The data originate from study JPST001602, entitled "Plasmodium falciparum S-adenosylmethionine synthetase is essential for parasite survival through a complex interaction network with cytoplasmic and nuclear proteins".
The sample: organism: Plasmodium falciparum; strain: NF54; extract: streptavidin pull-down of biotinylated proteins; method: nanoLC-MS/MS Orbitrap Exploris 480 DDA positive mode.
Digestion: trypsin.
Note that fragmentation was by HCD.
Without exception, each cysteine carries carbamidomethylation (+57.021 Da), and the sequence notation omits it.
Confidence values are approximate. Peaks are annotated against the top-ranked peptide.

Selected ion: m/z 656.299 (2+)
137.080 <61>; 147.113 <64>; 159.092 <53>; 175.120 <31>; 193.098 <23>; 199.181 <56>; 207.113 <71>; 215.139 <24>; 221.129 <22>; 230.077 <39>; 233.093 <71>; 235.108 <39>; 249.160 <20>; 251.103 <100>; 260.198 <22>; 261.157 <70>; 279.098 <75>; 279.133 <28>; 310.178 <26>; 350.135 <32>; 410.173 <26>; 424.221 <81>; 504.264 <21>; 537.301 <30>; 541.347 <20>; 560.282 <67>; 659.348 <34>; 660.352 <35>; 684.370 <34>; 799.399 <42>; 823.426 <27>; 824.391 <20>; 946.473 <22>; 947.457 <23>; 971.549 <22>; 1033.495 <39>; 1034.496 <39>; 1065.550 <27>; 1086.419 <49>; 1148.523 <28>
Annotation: 147.113 y(1) +K; 261.157 y(2) +N; 424.221 y(3) +Y; 537.301 y(4) +L; 684.370 y(5) +F; 799.399 y(6) +D; 946.473 y(7) +F; 1033.495 y(8) +S; 1148.523 y(9) +D; 279.098 b(2) +YD; 251.103 a(2); 350.135 internal-DSF; 410.173 internal-FDF; 1034.496 y(8) 13C
Peptide candidates:
* YDSFDFLYNK (99%)
Modified residues: none; Theoretical neutral mass: 1310.5819 Da; Share of listed intensity explained: 42%; Measured neutral mass: 1310.583 Da